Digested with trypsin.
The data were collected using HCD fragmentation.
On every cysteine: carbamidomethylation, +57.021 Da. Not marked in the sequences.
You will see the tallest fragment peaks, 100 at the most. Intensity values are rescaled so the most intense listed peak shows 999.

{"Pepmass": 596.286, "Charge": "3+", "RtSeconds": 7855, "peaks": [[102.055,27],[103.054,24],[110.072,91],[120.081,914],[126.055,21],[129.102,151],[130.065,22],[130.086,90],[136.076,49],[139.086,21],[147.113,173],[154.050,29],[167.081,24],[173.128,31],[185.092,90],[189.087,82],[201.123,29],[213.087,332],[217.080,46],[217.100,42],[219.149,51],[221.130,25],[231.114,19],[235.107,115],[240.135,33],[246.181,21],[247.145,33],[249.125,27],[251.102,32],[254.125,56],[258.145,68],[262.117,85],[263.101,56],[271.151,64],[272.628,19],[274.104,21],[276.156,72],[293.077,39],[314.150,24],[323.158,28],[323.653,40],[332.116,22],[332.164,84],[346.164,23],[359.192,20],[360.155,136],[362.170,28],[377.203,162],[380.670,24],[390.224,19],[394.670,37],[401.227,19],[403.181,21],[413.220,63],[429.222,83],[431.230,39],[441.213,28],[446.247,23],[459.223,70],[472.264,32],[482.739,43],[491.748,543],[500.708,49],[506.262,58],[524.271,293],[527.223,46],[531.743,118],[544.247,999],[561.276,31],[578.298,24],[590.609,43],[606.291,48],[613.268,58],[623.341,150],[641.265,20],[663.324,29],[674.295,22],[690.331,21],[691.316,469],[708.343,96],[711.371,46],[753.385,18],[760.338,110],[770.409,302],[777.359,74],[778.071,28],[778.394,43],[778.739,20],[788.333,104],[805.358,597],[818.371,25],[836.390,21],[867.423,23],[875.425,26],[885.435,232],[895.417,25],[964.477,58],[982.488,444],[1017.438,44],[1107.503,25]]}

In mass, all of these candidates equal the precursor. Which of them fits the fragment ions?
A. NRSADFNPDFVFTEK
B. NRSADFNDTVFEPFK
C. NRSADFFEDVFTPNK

A - NRSADFNPDFVFTEK.

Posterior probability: 0.99
Identified fragments:
* 102.055 = imm. E
* 120.081 = imm. F
* 129.102 = y1-H2O
* 130.086 = y1-NH3
* 147.113 = y1
* 185.092 = int PD-CO
* 213.087 = int PD
* 219.149 = int FV-CO
* 221.130 = int FT-CO
* 231.114 = int FT-H2O
* 235.107 = int DF-CO
* 247.145 = int FV
* 249.125 = int FT
* 254.125 = b2-NH3
* 258.145 = y2-H2O
* 262.117 = int FN
* 263.101 = int DF
* 271.151 = b2
* 272.628 = b5²⁺
* 274.104 = int SAD
* 276.156 = y2
* 346.164 = b6²⁺
* 359.192 = y3-H2O
* 360.155 = int PDF
* 362.170 = int DFV
* 377.203 = y3
* 394.670 = b7-NH3²⁺
* 401.227 = a4
* 403.181 = b7²⁺
* 429.222 = b4
* 459.223 = int PDFV
* 482.739 = y8-H2O²⁺
* 491.748 = y8²⁺
* 500.708 = b9-NH3²⁺
* 506.262 = y4-H2O
* 524.271 = y4
* 527.223 = b5-NH3
* 544.247 = b5
* 590.609 = prec-NH3³⁺
* 606.291 = int PDFVF
* 623.341 = y5
* 663.324 = a6
* 674.295 = b6-NH3
* 691.316 = b6
* 753.385 = y6-NH3
* 770.409 = y6
* 777.359 = a7
* 788.333 = b7-NH3
* 805.358 = b7
* 867.423 = y7-H2O
* 885.435 = y7
* 964.477 = y8-H2O
* 982.488 = y8
* 1017.438 = b9